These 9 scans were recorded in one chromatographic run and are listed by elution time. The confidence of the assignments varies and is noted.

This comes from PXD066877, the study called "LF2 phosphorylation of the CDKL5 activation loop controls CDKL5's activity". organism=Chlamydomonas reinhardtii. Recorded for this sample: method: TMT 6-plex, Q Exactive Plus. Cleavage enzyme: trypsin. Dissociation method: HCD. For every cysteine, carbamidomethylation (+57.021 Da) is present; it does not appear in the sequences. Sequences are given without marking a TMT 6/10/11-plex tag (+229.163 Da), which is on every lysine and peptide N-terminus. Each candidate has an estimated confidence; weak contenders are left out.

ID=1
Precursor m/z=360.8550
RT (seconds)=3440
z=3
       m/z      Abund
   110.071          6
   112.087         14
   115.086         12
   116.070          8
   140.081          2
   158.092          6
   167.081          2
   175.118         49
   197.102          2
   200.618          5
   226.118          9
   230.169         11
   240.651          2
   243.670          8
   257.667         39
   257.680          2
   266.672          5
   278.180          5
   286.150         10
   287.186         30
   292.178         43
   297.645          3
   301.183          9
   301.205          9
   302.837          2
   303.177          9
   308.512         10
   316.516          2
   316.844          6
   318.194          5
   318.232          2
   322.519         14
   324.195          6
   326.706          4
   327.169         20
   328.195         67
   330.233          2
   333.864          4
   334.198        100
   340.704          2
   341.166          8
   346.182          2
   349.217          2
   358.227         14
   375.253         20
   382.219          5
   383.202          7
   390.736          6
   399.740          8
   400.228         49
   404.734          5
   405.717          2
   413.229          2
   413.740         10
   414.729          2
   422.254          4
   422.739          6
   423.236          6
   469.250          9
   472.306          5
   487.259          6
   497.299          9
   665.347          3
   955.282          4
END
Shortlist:
1. AGRS[Phospho]PQR (probable, 90%)
Modified residues: phosphorylation on S4
Monoisotopic mass: 1079.5440 Da
Share of listed intensity explained: 51%
Identified fragments:
328.195,parent-98(3+)
175.118,y1
400.228,y3
292.178,b4-98(2+)
257.667,b3(2+)
358.227,b2
112.087,immonium R-17
230.169,cleaved tag
286.150,y2-17
301.205,b1
469.250,y4-98
226.118,PQ internal
497.299,b3-17
303.177,y2
341.166,b4(2+)
383.202,y3-17
158.092,y1-17
382.219,y3-18
404.734,b6-98(2+)
200.618,y3(2+)
330.233,a2
340.704,b5-98(2+)

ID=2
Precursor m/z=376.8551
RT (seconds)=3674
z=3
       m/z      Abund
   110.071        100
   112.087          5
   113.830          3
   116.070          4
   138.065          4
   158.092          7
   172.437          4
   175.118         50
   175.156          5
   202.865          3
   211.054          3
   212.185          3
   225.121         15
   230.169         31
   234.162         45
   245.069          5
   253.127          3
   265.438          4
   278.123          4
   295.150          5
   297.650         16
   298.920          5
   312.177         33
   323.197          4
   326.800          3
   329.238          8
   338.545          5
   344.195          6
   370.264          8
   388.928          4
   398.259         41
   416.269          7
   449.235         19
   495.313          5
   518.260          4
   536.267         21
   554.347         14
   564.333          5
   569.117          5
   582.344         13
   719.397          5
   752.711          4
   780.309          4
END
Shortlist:
1. VS[Phospho]PSHHR (probable, 95%)
Modified residues: phosphorylation on S2
Monoisotopic mass: 1127.5440 Da
Share of listed intensity explained: 68%
Organism: Chlamydomonas reinhardtii
Identified fragments:
110.071,immonium H
175.118,y1
398.259,b2-98
312.177,y2
230.169,cleaved tag
536.267,y4
449.235,y3
225.121,y3(2+)
582.344,b4-98
329.238,b1
158.092,y1-17
344.195,parent-98(3+)
495.313,b3-98
112.087,immonium R-17
719.397,b5-98
295.150,y2-17
518.260,y4-18

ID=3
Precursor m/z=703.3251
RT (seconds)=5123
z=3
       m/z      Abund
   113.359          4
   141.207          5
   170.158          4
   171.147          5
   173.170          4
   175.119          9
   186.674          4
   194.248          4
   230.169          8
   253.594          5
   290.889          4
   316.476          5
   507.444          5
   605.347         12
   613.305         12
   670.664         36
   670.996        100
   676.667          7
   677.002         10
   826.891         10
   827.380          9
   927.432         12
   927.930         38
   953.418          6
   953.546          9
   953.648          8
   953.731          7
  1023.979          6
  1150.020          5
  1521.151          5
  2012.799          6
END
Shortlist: none found

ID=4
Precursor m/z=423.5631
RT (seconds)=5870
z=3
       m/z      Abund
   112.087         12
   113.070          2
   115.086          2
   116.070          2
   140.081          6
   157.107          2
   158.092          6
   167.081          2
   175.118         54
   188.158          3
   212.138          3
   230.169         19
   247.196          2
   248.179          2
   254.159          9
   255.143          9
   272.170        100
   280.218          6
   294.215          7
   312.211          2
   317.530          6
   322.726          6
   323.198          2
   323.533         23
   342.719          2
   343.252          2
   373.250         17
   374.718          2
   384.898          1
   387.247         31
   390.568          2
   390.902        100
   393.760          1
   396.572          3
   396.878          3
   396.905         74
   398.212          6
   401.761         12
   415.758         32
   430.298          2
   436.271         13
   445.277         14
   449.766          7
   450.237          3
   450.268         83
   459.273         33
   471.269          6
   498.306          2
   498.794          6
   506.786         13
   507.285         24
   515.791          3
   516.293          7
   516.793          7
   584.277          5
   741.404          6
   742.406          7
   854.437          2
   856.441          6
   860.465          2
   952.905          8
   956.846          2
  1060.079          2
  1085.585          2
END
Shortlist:
1. KGEGS[Phospho]PR (probable, 90%)
Modified residues: phosphorylation on S5
Monoisotopic mass: 1267.6691 Da
Share of listed intensity explained: 58%
Organism: Chlamydomonas reinhardtii
Identified fragments:
272.170,y2
390.902,parent-98(3+)
450.268,b5-98(2+)
175.118,y1
415.758,b4(2+)
387.247,b3(2+)
230.169,cleaved tag
112.087,immonium R-17
254.159,y2-18
255.143,y2-17
294.215,b1(2+)
322.726,b2(2+)
498.794,b6-98(2+)
158.092,y1-17
398.212,y4-98
584.277,y6-98
157.107,y1-18

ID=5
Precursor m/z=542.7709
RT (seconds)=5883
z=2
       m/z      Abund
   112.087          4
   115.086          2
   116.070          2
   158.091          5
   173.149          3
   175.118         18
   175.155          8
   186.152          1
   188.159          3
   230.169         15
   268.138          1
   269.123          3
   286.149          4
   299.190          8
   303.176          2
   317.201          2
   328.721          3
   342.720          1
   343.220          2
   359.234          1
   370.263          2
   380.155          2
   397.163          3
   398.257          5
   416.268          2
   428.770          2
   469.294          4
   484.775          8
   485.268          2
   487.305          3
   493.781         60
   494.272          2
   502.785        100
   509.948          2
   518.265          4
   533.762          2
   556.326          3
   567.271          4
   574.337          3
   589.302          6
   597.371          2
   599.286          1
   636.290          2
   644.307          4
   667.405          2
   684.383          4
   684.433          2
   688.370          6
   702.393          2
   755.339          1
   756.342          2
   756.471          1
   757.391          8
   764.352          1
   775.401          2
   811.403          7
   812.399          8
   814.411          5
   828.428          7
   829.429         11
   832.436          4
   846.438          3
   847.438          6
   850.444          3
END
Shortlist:
1. S[Phospho]VASQQR (probable, 95%)
Modified residues: phosphorylation on S1
Monoisotopic mass: 1083.5277 Da
Share of listed intensity explained: 38%
Identified fragments:
493.781,parent-98(2+)
175.118,y1
230.169,cleaved tag
688.370,y6
589.302,y5
158.091,y1-17
398.257,b2-98
567.271,b3
286.149,y2-17
112.087,immonium R-17
469.294,b3-98
518.265,y4
684.383,b5-98
556.326,b4-98
397.163,b1
636.290,b4-18
533.762,parent-18(2+)
303.176,y2
764.352,b5-18

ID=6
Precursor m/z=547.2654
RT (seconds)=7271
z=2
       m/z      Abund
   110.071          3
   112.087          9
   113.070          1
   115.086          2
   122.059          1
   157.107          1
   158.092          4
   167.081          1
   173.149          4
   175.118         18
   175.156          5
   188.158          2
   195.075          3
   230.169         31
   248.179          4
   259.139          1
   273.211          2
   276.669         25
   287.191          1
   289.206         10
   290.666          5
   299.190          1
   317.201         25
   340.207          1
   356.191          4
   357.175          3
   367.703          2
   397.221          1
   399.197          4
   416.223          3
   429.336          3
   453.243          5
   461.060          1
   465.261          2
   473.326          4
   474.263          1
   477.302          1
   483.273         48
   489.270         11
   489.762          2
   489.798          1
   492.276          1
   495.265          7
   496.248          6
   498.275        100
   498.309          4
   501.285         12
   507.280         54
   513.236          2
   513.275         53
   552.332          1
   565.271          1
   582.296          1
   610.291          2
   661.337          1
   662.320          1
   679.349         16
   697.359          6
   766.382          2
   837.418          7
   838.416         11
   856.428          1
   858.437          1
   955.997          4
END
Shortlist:
1. SPS[Phospho]PPGSR (probable, 90%)
Modified residues: phosphorylation on S3
Monoisotopic mass: 1092.5168 Da
Share of listed intensity explained: 61%
Organism: Chlamydomonas reinhardtii
Identified fragments:
498.275,parent-98(2+)
513.275,y5
483.273,b3-98
230.169,cleaved tag
317.201,b1
175.118,y1
679.349,y7-98
289.206,a1
112.087,immonium R-17
495.265,y5-18
496.248,y5-17
158.092,y1-17
399.197,y4-17
416.223,y4
582.296,y6-98
157.107,y1-18

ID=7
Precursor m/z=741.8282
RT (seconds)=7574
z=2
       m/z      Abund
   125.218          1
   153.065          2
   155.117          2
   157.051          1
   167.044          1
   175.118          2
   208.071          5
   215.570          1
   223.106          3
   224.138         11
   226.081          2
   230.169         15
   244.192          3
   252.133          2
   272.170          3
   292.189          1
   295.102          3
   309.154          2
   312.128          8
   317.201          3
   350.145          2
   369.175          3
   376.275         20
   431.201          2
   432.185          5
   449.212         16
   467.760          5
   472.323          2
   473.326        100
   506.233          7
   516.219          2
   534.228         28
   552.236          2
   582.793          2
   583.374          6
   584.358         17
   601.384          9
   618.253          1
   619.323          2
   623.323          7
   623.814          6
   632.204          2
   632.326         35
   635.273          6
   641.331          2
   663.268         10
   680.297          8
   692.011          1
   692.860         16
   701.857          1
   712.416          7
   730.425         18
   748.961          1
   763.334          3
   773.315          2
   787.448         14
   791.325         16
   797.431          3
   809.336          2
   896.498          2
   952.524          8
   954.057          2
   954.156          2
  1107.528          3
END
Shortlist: no confident match

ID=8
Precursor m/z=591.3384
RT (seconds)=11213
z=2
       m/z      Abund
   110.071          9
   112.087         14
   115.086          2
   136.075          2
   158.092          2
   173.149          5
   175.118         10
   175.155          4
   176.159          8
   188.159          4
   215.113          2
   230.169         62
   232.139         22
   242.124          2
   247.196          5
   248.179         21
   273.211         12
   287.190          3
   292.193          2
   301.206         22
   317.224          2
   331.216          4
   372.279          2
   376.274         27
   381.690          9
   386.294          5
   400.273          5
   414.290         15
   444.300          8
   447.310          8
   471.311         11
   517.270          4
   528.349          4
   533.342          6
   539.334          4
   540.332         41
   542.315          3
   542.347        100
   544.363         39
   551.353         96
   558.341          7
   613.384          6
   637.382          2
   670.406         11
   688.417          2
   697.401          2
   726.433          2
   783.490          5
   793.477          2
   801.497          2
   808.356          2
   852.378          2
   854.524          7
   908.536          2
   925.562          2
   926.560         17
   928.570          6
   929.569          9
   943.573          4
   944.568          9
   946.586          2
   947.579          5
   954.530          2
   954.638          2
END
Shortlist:
1. ALGS[Phospho]PAK (probable, 85%)
2. none of these (outside chance, 15%)
Modified residues: phosphorylation on S4
Monoisotopic mass: 1180.6623 Da
Share of listed intensity explained: 51%
Organism: Chlamydomonas reinhardtii
Identified fragments:
542.347,parent-98(2+)
230.169,cleaved tag
540.332,b4-98
544.363,y3
376.274,y1
301.206,b1
414.290,b2
273.211,a1
670.406,y5-98
471.311,b3
447.310,y2
613.384,y4-98
783.490,y6-98
386.294,a2
637.382,b5-98

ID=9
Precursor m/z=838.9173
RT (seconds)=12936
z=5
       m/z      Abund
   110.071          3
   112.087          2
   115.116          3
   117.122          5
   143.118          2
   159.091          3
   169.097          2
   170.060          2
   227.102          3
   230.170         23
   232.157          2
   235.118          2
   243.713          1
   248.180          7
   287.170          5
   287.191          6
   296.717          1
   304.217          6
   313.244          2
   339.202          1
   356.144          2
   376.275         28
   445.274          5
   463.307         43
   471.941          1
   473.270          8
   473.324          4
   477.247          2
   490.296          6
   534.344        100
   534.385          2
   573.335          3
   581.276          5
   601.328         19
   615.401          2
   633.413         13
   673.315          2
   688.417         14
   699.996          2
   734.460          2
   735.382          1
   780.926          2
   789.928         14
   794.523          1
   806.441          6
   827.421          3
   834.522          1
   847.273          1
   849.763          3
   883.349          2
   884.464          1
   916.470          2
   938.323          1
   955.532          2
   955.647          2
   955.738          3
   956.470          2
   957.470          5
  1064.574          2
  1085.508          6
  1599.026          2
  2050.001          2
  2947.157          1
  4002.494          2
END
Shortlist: no confident match